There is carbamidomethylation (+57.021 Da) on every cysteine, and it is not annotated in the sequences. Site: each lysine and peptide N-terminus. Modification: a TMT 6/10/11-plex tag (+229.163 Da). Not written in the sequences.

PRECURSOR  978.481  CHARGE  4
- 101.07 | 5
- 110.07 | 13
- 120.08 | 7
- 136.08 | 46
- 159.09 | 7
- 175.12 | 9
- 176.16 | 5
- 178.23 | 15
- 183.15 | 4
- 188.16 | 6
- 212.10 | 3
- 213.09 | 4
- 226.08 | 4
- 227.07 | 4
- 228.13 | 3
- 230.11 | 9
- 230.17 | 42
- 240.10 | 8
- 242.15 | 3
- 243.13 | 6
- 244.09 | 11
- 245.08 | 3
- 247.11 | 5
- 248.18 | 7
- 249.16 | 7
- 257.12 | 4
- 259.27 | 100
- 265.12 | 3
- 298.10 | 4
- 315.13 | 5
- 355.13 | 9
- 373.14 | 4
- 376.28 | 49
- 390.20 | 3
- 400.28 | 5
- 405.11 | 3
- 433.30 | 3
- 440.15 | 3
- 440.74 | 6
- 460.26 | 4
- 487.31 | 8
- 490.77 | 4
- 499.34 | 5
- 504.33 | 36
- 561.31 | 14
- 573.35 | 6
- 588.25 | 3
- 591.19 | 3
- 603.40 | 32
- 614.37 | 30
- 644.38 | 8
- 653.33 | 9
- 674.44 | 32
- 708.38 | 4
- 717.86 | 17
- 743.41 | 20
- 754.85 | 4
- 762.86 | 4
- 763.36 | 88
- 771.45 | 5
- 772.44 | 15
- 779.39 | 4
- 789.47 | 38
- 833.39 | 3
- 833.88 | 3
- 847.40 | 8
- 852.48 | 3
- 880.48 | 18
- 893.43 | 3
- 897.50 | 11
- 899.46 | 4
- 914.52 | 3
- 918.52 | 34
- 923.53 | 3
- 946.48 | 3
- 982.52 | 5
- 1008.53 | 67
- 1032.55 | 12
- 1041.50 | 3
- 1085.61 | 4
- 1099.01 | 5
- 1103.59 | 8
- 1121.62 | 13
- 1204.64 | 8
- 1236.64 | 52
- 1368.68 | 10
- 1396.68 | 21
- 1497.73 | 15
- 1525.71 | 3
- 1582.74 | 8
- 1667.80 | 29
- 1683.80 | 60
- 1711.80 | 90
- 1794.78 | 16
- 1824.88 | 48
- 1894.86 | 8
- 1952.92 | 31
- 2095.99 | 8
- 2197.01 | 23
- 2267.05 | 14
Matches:
- GIVDEHQIDCEWIEQDAYLYTANEN(+0.98)AVQK, 99%
Modified residues: deamidation on N25; Formula: C166[13C]8H262N40[15N]2O58S; Share of listed intensity explained: 71%; Source protein: Putative Rieske 2Fe-2S iron-sulfur protein YhfW (yhfW, O07622); Taxon: Bacillus subtilis
Fragment annotation:
- y1, 376.28
- y2, 504.33
- y3, 603.40
- y4, 674.44
- y5, 789.47
- y6, 918.52
- y7, 1032.55
- y8, 1103.59
- y9, 1204.64
- b2, 400.28
- b3, 499.34
- b4, 614.37
- b5, 743.41
- b6, 880.48
- b6++, 440.74
- b7, 1008.53
- b8, 1121.62
- b8++, 561.31
- b9, 1236.64
- b10, 1396.68
- b11, 1525.71
- b11++, 763.36
- b12, 1711.80
- b13, 1824.88
- b15++, 1041.50
- b16, 2197.01
- b16++, 1099.01
- y2-NH3, 487.31
- y5-NH3, 772.44
- b11-NH3++, 754.85
- b12-H2O++, 847.40
- a6, 852.48
- a10, 1368.68
- a11, 1497.73
- a12, 1683.80
- internal DE-H2O, 227.07
- internal VQ, 228.13
- internal QI, 242.15
- internal IE, 243.13
- internal QD, 244.09
- internal DE, 245.08
- internal YT-H2O, 247.11
- internal YT, 265.12
- internal QDA, 315.13
- internal EQD-H2O, 355.13
- internal EQD, 373.14
- internal DCE, 405.11
- internal DCEW, 591.19
- Imm-Q, 101.07
- Imm-H, 110.07
- Imm-Y, 136.08
- Imm-W, 159.09
- cleaved tag, 230.17

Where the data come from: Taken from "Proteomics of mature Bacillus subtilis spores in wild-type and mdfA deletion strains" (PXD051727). The sample analysed here came from Bacillus subtilis PY79. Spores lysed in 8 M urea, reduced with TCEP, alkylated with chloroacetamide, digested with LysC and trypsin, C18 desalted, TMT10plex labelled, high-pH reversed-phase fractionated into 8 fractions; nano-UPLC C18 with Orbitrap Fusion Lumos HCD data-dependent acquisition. Recorded for this sample: strain: PY79; material: mature spores; extract: high pH reversed-phase peptide fraction; fraction: 2. Protease used: trypsin.